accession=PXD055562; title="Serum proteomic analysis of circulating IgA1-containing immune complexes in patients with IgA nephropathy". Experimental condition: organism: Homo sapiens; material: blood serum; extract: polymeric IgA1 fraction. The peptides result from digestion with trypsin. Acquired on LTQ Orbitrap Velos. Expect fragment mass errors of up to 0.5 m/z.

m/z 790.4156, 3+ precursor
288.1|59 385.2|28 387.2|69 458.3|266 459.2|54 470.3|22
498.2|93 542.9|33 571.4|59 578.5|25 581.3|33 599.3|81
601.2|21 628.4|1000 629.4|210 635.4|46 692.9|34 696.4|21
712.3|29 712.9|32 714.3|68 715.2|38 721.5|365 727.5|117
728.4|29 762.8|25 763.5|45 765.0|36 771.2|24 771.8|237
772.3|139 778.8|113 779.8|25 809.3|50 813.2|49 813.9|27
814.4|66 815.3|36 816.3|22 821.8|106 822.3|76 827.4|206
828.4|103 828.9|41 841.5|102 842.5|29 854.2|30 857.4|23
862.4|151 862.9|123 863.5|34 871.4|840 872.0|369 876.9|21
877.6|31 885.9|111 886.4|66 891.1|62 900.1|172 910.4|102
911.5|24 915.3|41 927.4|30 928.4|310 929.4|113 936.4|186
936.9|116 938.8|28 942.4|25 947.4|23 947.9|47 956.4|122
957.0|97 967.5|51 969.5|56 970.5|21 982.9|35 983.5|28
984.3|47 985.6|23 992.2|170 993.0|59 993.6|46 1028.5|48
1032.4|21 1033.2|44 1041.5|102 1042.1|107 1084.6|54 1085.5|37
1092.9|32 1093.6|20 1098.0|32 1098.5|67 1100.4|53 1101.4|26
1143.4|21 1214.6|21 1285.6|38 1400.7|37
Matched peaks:
288.1 → y2
387.2 → y3
458.3 → y4
571.4 → y5
628.4 → y6
727.5 → y7
841.5 → y8
969.5 → y9
1084.6 → y10
635.4 → y12^2
692.9 → y13^2
721.5 → y14^2
771.8 → y15^2
885.9 → y17^2
936.4 → y18^2
1028.5 → y20^2
385.2 → b4
498.2 → b5
599.3 → b6
714.3 → b7
827.4 → b8
928.4 → b9
985.6 → b10
1100.4 → b11
1214.6 → b12
1285.6 → b13
1400.7 → b14
821.8 → b16^2
871.4 → b17^2
900.1 → b18^2
956.4 → b19^2
992.2 → b20^2
1041.5 → b21^2
581.3 → b6-H2O
696.4 → b7-H2O
910.4 → b9-H2O
967.5 → b10-H2O
862.4 → b17-H2O^2
459.2 → y4 13C
629.4 → y6 13C
715.2 → b7 13C
728.4 → y7 13C
842.5 → y8 13C
911.5 → b9-H2O 13C
929.4 → b9 13C
970.5 → y9 13C
1085.5 → y10 13C
1101.4 → b11 13C
Top hit: ALEALTDLTGDNADQNVGIAVLR
Confidence in the match: 99%
Modified residues: none
Monoisotopic mass: 2368.2234 Da
Precursor error: +0.7 ppm
Matched intensity: 69%
Bond coverage: 19 of 22
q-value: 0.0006
Order taken from the database: A1-E3, L22-R23